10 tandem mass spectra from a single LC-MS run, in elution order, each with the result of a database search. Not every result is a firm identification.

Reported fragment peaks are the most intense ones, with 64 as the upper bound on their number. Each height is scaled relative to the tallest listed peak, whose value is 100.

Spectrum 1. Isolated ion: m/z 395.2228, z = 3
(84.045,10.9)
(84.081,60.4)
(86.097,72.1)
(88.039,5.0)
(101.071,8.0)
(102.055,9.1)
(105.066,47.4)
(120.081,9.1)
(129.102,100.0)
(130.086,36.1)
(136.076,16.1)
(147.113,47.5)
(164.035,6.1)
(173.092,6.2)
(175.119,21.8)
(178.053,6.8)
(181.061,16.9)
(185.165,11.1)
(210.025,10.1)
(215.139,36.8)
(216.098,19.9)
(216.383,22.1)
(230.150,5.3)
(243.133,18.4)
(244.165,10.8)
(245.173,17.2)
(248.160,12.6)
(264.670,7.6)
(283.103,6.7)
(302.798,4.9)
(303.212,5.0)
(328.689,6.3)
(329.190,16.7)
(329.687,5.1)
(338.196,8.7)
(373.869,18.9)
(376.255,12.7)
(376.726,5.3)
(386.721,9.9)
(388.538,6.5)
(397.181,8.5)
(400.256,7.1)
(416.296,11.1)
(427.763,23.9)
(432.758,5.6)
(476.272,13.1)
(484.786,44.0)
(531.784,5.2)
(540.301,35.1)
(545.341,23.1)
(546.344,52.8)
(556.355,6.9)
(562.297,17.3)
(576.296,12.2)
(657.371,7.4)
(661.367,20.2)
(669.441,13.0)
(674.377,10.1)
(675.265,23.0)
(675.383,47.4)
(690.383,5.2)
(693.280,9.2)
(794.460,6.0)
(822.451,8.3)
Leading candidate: SQNGQLRGPVK (very strong)
What each peak is:
ion	m/z
y1 +K	147.113
y4 +GPV	400.256
y5 +R	556.355
y6 +L	669.441
y8 2+ +GQ	427.763
y9 2+ +N	484.786
b2 +SQ	216.098
y1-H2O	129.102
y1-NH3	130.086
y9-NH3 2+	476.272
y10-NH3 2+	540.301
Imm-Q-NH3	84.045
Imm-K-NH3	84.081
Imm-L/I	86.097
Imm-Q	101.071

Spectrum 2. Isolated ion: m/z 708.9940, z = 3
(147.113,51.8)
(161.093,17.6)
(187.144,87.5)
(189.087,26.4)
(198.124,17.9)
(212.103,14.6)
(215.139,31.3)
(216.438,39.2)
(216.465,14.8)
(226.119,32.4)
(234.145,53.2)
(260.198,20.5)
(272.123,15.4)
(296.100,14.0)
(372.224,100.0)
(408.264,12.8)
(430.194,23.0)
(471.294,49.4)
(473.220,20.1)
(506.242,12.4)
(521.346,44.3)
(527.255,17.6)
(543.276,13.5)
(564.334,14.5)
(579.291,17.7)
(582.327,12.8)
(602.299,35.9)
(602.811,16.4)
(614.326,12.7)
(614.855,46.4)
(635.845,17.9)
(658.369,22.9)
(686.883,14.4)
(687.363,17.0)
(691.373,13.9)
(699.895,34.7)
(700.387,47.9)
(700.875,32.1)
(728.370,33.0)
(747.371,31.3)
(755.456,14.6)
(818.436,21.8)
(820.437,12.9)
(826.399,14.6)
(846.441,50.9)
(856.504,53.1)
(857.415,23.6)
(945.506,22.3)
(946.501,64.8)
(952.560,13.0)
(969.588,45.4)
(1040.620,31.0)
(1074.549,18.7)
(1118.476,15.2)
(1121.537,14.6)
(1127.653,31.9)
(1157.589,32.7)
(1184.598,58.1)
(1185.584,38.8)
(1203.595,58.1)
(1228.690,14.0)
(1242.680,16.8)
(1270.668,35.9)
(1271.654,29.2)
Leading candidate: KS[Phospho]PLIESTANM[Oxidation]ENNQPQK (strong)
What each peak is:
ion	m/z
y1 +K	147.113
y3 +PQ	372.224
y5 +NQ	614.326
y6 +N	728.370
y7 +E	857.415
y9 +NM[Oxidation]	1118.476
b2 +KS[Phospho]	296.100
b4 +PL	506.242
b10	1121.537
b2-H3PO4	198.124
b4-H3PO4	408.264
b5-H3PO4	521.346
b5-NH3	602.299

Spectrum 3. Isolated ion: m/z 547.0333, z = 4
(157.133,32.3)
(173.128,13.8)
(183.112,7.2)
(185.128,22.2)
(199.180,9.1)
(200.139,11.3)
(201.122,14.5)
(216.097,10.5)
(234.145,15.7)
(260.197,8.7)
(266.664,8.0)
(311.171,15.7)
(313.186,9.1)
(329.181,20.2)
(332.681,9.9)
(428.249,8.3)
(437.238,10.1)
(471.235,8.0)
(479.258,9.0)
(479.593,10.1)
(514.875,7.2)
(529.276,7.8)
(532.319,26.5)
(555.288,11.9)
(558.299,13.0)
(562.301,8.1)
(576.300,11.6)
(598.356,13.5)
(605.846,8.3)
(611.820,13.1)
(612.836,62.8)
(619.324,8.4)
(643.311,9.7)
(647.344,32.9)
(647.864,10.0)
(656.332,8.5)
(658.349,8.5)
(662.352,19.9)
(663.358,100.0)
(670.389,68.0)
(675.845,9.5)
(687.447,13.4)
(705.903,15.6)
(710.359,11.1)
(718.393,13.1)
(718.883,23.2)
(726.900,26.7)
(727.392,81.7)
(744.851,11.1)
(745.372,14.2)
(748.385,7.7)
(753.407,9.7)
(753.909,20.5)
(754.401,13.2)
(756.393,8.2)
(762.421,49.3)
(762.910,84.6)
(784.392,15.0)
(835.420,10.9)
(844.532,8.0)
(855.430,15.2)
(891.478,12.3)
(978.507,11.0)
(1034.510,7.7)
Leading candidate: N[Deamidated]GFTLHRNPIAQSTDGARTK (moderate) / NGFTLHRN[Deamidated]PIAQSTDGARTK (very weak)
Positional isomers that this scan does not fully resolve.
What each peak is for the first candidate:
ion	m/z
y5	532.319
y5 2+	266.664
y6 +D	647.344
y7 +T	748.385
y8 +S	835.420
y10 +AQ	1034.510
b8 2+	471.235
b10 2+ +PI	576.300
b11 2+ +A	611.820
b12 2+ +Q	675.845
b13-H2O 2+	710.359

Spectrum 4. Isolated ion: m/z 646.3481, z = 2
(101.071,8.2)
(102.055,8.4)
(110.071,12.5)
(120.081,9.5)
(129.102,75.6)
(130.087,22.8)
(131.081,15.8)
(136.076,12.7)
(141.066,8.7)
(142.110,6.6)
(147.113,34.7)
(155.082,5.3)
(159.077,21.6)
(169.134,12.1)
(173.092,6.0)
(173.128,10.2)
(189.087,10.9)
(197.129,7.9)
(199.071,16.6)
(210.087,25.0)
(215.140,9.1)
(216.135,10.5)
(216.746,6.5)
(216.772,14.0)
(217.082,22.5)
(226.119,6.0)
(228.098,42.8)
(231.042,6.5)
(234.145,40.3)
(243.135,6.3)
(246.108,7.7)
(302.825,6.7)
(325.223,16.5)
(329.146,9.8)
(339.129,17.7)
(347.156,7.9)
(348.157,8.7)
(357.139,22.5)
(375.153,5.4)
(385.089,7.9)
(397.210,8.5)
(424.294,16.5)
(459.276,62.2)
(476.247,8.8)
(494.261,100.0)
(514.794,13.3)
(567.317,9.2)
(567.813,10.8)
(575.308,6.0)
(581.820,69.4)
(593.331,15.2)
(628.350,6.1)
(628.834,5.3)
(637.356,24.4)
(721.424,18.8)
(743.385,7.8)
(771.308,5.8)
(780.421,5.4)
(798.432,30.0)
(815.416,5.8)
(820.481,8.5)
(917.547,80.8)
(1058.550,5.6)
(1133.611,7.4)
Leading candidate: GTSEPVKVPYSK (very strong)
What each peak is:
ion	m/z
y1 +K	147.113
y2 +S	234.145
y3 +Y	397.210
y4 +P	494.261
y5 +V	593.331
y6 +K	721.424
y8 +PV	917.547
y8 2+	459.276
y10 +SE	1133.611
y10 2+	567.317
b2 +GT	159.077
b3 +S	246.108
b4 +E	375.153
b8	798.432
b10 +PY	1058.550
y1-H2O	129.102
y1-NH3	130.087
y2-H2O	216.135
y4-H2O	476.247
y9-H2O 2+	514.794
b2-H2O	141.066
b3-H2O	228.098
b4-H2O	357.139
b8-H2O	780.421
a2	131.081
a4	347.156
internal-PV-CO	169.134
internal-TS	189.087
internal-PV	197.129
internal-SE-H2O	199.071
internal-SE	217.082
internal-PVK	325.223
internal-PYS	348.157
internal-PVKV	424.294
Imm-E	102.055
Imm-Y	136.076
y10 2+ isotope	567.813

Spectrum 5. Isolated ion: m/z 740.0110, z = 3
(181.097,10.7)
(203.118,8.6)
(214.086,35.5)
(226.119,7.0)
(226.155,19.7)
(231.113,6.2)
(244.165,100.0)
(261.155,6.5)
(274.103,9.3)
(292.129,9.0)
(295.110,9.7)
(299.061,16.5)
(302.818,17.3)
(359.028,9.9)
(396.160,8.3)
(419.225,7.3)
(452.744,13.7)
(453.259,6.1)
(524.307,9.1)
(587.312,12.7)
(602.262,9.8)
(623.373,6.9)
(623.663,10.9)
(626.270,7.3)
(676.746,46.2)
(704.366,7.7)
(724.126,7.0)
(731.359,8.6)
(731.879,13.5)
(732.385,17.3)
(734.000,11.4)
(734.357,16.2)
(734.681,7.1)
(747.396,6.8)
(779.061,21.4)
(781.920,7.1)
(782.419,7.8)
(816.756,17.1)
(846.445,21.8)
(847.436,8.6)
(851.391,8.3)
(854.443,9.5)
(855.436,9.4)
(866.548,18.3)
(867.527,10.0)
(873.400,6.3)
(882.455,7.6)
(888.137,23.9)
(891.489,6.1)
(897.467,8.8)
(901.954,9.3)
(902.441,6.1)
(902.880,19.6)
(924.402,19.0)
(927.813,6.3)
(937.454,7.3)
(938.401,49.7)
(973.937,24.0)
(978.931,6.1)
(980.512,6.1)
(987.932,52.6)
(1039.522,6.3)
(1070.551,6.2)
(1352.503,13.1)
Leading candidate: SGEAKEGEEAGPGDPLLEAVPK with a calcium ion in place of two protons (+37.947 Da); the site is not settled (very weak)
What each peak is:
ion	m/z
y2 +PK	244.165
y8	866.548
y17 2+	873.400
y18 2+ +K	937.454
b3 +SGE	274.103
b14	1352.503
b14 2+	676.746
b18 2+	902.880
b19 2+ +A	938.401
b20 2+ +V	987.932
y2-H2O	226.155
b20-H2O 2+	978.931
prec-H2O 3+	734.000
internal-AGP	226.119
internal-PLLEA	524.307
internal-PLLEAV	623.373

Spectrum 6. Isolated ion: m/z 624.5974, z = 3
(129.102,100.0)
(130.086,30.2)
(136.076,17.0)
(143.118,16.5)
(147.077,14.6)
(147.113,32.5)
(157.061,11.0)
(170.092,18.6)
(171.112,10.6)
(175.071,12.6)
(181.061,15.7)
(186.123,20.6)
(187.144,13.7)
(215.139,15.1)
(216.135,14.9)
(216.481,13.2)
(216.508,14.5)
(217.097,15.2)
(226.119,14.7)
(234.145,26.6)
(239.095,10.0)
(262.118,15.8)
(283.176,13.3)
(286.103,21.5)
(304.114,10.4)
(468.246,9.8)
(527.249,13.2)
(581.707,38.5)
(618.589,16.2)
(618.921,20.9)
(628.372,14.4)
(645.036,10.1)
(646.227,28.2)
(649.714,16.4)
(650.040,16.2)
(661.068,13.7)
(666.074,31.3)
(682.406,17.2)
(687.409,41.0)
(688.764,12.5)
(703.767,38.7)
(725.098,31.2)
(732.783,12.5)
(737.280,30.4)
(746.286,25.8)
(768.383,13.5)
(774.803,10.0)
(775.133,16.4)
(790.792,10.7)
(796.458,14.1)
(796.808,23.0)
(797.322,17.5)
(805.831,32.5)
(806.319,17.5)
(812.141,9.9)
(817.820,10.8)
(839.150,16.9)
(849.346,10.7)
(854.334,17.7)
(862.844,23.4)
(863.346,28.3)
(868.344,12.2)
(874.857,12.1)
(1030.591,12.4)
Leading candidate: FNFQQTNEDELSFSK plus a calcium ion in place of two protons (+37.947 Da), site not determined (weak)
What each peak is:
ion	m/z
y1 +K	147.113
y2 +S	234.145
y4 +SF	468.246
y7 +D[Cation:Ca]EL	863.346
y13 2+	805.831
y14 2+ +N	862.844
b2 +FN	262.118
y1-H2O	129.102
y1-NH3	130.086
y2-H2O	216.135
y13-NH3 2+	797.322
y14-NH3 2+	854.334
prec-H2O 3+	618.589
prec-NH3 3+	618.921

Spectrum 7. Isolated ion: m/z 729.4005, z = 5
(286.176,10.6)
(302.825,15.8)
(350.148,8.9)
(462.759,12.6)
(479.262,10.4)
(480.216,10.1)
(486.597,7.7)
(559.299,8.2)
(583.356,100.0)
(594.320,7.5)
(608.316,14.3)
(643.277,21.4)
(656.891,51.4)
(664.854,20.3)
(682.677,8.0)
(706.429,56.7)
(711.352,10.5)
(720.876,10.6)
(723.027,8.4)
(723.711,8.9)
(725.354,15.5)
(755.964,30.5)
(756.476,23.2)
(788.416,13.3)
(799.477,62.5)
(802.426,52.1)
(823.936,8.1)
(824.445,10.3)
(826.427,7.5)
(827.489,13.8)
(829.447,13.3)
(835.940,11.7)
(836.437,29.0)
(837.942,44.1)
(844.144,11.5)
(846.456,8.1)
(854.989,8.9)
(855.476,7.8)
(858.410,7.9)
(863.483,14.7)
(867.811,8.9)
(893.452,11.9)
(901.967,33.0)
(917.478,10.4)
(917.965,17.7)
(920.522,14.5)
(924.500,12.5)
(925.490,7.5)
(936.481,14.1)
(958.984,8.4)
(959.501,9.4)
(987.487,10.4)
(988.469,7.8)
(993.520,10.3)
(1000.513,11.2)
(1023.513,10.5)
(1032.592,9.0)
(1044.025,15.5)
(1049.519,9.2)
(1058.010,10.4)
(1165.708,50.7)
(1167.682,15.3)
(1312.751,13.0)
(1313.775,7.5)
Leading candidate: IDNHYPKHPILQFAQNQSVVFPQITVRNPLK via the M+1 peak (strong)
What each peak is:
ion	m/z
y10	1165.708
y10 2+	583.356
y11 +F	1312.751
y11 2+	656.891
y12 2+ +V	706.429
y13 2+ +V	755.964
y14 2+ +S	799.477
y16 2+ +NQ	920.522
b4	480.216
b5 +Y	643.277
b10 2+	608.316
b11 2+ +L	664.854
b13 2+ +QF	802.426
b14 2+ +A	837.942
b15 2+ +Q	901.967
b16 2+ +N	958.984
b18 3+ +QS	711.352
b21 3+ +VVF	826.427
y15-NH3 2+	854.989
b8-H2O	987.487
b8-NH3	988.469
b15-NH3 2+	893.452
b18-NH3 2+	1058.010
internal-SVV	286.176

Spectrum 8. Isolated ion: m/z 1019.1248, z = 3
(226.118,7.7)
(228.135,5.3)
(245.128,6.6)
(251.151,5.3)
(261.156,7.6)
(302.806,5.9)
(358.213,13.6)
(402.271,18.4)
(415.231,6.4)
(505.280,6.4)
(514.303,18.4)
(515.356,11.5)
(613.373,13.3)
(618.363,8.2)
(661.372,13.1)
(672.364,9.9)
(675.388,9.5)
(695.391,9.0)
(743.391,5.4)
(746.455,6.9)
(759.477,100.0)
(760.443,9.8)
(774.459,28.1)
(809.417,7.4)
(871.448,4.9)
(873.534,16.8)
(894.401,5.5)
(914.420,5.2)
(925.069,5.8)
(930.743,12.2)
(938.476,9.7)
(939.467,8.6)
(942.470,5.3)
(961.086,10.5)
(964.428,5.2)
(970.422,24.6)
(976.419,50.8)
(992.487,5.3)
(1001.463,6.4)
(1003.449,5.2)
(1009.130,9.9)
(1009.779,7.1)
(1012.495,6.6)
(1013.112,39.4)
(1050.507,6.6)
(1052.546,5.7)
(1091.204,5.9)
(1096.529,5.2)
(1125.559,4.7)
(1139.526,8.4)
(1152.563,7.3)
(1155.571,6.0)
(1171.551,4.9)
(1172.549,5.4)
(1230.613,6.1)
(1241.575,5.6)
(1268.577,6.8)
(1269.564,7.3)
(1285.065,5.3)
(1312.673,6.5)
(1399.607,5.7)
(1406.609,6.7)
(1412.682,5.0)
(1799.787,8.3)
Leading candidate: SRSGVSSSYVEEMYFAWLENPQSVHK with a calcium ion in place of two protons (+37.947 Da); the site is not settled (weak)
What each peak is:
ion	m/z
y6	695.391
y7 +N	809.417
y8 +E[Cation:Ca]	976.419
y14 2+	894.401
y21 2+	1285.065
y24 2+ +SGV	1406.609
b11	1139.526
b12 +E	1268.577
b13 +M	1399.607
b10-H2O	992.487
prec-H2O 3+	1013.112

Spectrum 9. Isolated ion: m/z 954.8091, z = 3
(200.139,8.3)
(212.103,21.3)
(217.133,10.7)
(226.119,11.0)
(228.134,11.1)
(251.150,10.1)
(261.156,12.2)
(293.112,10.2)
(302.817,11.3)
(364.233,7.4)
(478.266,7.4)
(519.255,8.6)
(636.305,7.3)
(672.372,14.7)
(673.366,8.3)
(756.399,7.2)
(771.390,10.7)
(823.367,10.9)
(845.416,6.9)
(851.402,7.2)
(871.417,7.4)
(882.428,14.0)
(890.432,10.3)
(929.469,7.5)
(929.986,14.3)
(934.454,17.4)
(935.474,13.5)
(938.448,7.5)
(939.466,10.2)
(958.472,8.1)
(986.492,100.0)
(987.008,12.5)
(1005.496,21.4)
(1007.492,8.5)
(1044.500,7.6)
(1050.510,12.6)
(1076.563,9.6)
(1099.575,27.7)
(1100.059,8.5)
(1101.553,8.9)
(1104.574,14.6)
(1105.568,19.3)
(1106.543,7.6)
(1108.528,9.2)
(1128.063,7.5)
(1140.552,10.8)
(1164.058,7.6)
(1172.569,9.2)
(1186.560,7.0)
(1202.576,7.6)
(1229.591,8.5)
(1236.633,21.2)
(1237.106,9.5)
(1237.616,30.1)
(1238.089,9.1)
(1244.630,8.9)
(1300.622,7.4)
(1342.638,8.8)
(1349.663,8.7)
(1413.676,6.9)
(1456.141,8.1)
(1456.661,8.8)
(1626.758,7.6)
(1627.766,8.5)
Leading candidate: FNKEQQN[Deamidated]AFYEILHLPNLTEEQR (moderate) / FNKEQQ[Deamidated]NAFYEILHLPNLTEEQR (very weak) / FNKEQ[Deamidated]QNAFYEILHLPNLTEEQR (very weak)
Positional isomers that this scan does not fully resolve.
What each peak is for the first candidate:
ion	m/z
y8	986.492
y9 +L	1099.575
y10 +H	1236.633
y16 2+	987.008
y19 2+ +QQN[Deamidated]	1172.569
y20 2+ +E	1237.106
b4	519.255
b13	1626.758
b14 2+ +H	882.428
b17 2+ +LPN	1044.500
y7-H2O	871.417
y19-NH3 2+	1164.058
y22-NH3 2+	1349.663
internal-ILH	364.233
b13 isotope	1627.766

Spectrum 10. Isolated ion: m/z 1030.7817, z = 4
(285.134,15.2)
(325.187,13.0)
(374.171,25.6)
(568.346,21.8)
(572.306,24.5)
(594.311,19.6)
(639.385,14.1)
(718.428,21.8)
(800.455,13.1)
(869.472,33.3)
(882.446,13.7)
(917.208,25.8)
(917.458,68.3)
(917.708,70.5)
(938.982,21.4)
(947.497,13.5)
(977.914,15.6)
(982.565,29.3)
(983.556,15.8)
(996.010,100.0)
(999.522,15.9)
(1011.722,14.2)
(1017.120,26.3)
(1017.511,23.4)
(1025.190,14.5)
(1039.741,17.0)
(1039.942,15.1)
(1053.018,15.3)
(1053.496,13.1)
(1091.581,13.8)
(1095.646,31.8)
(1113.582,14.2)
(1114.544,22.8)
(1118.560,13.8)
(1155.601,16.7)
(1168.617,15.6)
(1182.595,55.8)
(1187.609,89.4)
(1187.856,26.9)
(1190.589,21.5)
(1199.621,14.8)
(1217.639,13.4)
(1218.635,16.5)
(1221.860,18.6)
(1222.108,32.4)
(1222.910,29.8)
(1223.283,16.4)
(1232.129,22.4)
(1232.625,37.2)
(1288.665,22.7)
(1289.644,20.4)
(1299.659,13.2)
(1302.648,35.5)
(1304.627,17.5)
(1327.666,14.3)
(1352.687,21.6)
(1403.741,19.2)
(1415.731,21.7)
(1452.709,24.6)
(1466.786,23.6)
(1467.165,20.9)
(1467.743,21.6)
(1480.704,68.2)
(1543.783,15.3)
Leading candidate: NQIERLTRPGSSYFNLNPFEVLQIDPEVTDEEIKK via the M+1 peak (strong)
What each peak is:
ion	m/z
y10	1187.609
y10 2+	594.311
y11 +D	1302.648
y12 +I	1415.731
y13 +Q	1543.783
b15 2+	882.446
b16 2+ +L	938.982
b17 2+ +N	996.010
b20 2+ +PFE	1182.595
b21 2+ +V	1232.129
b22 2+ +L	1288.665
b23 2+ +Q	1352.687
y15-H2O 2+	869.472
y19-NH3 2+	1113.582
b9-NH3	1091.581
internal-LNP	325.187
internal-PFE	374.171
b21 2+ isotope	1232.625

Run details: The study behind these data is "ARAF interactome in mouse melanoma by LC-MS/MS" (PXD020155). Sample organism: Mus musculus. The proteins underwent trypsin digestion. Spectra from Q Exactive HF-X, fragmentation method HCD.